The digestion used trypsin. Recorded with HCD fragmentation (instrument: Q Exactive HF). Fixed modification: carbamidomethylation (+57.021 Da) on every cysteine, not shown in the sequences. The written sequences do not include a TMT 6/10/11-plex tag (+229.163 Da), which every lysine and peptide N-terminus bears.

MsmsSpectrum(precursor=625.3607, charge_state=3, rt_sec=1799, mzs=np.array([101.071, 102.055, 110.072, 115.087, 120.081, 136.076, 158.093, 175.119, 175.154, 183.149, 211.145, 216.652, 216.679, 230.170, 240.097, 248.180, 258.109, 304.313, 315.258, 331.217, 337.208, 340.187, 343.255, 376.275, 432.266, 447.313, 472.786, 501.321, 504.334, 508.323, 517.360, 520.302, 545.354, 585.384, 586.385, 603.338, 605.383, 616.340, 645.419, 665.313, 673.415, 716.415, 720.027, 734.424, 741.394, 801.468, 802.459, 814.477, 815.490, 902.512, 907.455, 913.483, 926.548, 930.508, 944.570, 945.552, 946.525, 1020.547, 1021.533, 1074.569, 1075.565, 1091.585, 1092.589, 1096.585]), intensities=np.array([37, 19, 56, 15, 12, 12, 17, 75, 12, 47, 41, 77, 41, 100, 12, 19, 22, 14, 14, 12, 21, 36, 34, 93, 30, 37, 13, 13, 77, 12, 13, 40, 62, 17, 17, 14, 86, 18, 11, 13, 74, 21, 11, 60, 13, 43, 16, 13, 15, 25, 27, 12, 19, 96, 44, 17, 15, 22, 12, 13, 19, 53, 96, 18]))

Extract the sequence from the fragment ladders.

Given a precursor m/z of 625.3607 and a charge of 3+, the neutral mass equals 1873.060 Da.

We read the y series from the C-terminus, starting from water plus a proton (19.018):
y1 376.275: +357.257 = K(+229.16)
y2 447.313: +71.038 = A
y3 504.334: +57.021 = G
y4 605.383: +101.049 = T
y5 734.424: +129.041 = E
y7 944.570: +210.146 = a mass that would fit L/I + P
The gap from the last y ion to the whole peptide (MH+) is 929.50, which corresponds to a gap of unknown composition

Stepping through the b ions from the N-terminus, beginning from a proton (1.007):
b1 331.217: +330.210 = T with the terminal +229.16
b2 432.266: +101.049 = T
b3 545.354: +113.088 = L/I
b4 673.415: +128.061 = Q
b5 801.468: +128.053 = Q
b6 930.508: +129.040 = E

What the steps support is TTLQQE<210.146>ETGAK; they leave the rest open. I and L are not distinguished.

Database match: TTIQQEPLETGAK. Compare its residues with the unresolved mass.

210.146 Da is PL, whose residues add up to 210.137.
Calculated mass 1873.056 Da; observed 1873.060 Da.

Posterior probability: 99%
Fragment assignments: 101.071 Q immonium, 102.055 E immonium, 230.170 whole tag, 331.217 b1, 340.187 internal-EPL, 376.275 y1, 432.266 b2, 447.313 y2, 472.786 y7(2+), 504.334 y3, 517.360 a3, 545.354 b3, 605.383 y4, 673.415 b4, 716.415 y5-18, 734.424 y5, 801.468 b5, 902.512 a6, 913.483 b6-17, 926.548 y7-18, 930.508 b6, 944.570 y7